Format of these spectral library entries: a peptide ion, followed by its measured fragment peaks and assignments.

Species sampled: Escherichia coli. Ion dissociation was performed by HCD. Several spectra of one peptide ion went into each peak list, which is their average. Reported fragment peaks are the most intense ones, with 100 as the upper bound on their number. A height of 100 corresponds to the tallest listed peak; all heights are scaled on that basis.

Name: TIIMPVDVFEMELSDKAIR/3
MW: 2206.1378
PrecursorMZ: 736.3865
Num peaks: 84
155.083 6
157.135 4
159.093 5
169.099 4
169.135 31
171.114 4
173.130 4 int LS-CO
175.120 15 y1+
183.114 3 int LS-H2O
183.151 16
185.093 3
185.166 4
187.145 100 a2+
197.130 15 b2-H2O+
199.109 4
199.182 5 int II-CO
200.141 7 int KA
201.125 6 int LS
211.146 10
212.105 11
213.088 3
213.125 95
213.161 3
215.141 78 b2+
217.138 16
226.120 4
227.104 5
227.177 3 int II
228.136 5
229.120 4
229.157 6
230.115 14
233.167 15
243.136 4 int EL
244.131 13 int DK
261.161 10
280.168 4
298.178 3
308.199 3
310.215 3 b3-H2O+
312.157 31 int PVD
312.193 3
328.225 29 b3+
337.227 3
339.205 4
359.243 5 y3+
360.200 4
365.221 4
383.231 10
411.227 15 int PVDV
487.340 13 y4+
558.296 6 int PVDVF
583.639 7
588.315 7
613.346 6
638.353 9
669.844 5 y11++
687.341 7 int PVDVFE
689.402 12 y6+
717.358 9
719.381 6 y12++
776.892 14 y13++
802.484 12 y7+
826.427 6 y14++
830.444 10
831.434 5
834.479 7
865.484 5
866.461 5
874.953 47 y15++
931.524 14 y8+
933.549 10
940.476 16 y16++
975.500 15
997.017 5 y17++
1030.560 6
1032.619 14
1062.569 19 y9+
1191.611 20 y10+
1259.746 7
1338.682 31 y11+
1437.750 8 y12+
1552.783 12 y13+
1749.899 5
Certainty: 99%